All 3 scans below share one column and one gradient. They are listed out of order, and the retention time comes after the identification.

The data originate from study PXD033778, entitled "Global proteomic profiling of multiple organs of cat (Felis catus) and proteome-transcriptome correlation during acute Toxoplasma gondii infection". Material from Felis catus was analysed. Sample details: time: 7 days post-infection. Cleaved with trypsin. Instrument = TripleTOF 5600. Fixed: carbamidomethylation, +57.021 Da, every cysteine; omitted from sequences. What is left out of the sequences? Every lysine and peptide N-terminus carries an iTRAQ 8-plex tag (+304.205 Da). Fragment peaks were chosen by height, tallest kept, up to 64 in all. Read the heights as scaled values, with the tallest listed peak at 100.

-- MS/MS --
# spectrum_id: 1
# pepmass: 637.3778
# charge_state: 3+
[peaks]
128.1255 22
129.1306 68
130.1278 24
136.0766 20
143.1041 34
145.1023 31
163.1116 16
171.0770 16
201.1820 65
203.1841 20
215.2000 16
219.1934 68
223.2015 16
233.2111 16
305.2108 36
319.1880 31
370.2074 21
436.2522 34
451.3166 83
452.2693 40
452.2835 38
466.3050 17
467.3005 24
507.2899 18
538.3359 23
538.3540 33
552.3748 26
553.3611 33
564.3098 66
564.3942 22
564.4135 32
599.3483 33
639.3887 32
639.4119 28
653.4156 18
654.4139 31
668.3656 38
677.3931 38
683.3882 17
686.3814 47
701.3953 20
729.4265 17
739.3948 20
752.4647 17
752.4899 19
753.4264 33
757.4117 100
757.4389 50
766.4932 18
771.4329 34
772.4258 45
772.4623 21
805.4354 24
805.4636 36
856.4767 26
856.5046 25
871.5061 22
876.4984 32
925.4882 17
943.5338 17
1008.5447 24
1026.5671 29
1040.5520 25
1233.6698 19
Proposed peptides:
1. MAGLQALEDIIK, probability 99%
Ions assigned: cleaved tag (305.2108), b1 (436.2522), y1 (451.3166), y5-H2O++ (452.2693), b2 (507.2899), b3 (564.3098), y2 (564.3942), b4 (677.3931), y11-NH3++ (729.4265), b6 (876.4984)
Eluted at 51.6 min

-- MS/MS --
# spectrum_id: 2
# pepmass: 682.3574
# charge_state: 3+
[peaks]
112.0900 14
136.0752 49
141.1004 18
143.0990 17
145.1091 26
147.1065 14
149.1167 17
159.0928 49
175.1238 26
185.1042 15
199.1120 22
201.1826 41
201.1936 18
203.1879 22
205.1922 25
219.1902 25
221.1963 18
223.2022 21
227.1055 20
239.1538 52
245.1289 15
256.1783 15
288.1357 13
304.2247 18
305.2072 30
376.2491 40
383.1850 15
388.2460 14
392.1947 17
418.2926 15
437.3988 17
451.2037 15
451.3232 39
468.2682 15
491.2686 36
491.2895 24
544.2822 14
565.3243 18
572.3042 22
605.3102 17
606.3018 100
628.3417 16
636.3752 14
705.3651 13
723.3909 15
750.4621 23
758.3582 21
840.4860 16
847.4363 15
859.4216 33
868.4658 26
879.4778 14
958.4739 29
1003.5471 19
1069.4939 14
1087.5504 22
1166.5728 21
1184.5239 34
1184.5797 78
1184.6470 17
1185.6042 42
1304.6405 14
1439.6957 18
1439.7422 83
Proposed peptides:
1. ADDVRPEVTWYFSR, probability 90%
Ions assigned: Imm-Y (136.0752), Imm-W (159.0928), y2-NH3 (245.1289), b1 (376.2491), y3-NH3 (392.1947), b2 (491.2686), b7++ (544.2822), b3 (606.3018), b4 (705.3651), y5 (758.3582), y6 (859.4216), y7 (958.4739), y8-H2O (1069.4939), b7 (1087.5504), y9-H2O (1166.5728), y9 (1184.5797), y11 (1439.7422)
Eluted at 38.6 min

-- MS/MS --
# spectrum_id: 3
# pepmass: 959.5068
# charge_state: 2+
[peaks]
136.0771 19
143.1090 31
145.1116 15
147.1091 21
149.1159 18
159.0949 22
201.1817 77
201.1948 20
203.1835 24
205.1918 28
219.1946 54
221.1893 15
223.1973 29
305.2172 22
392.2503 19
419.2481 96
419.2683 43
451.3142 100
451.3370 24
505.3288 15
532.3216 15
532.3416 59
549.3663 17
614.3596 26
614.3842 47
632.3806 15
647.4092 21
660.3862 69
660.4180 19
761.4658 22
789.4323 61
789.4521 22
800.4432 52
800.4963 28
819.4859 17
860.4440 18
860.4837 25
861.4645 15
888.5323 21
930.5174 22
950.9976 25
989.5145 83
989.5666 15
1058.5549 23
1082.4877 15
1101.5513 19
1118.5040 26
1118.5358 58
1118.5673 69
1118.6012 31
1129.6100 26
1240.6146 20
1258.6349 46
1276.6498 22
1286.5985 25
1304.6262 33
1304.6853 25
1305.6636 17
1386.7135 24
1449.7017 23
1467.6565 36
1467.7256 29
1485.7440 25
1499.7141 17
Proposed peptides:
1. NLQEAEEWYK, probability 99%
Ions assigned: Imm-Y (136.0771), b1 (419.2481), y1 (451.3142), b2 (532.3416), y2 (614.3842), b3 (660.3862), b4 (789.4323), b5 (860.4837), precursor-NH3++ (950.9976), b6 (989.5145), y5 (1058.5549), b7-NH3 (1101.5513), b7 (1118.5673), y7-H2O (1240.6146), y7 (1258.6349), a8 (1276.6498), b8 (1304.6262), b9-H2O (1449.7017), b9 (1467.7256)
Eluted at 33.6 min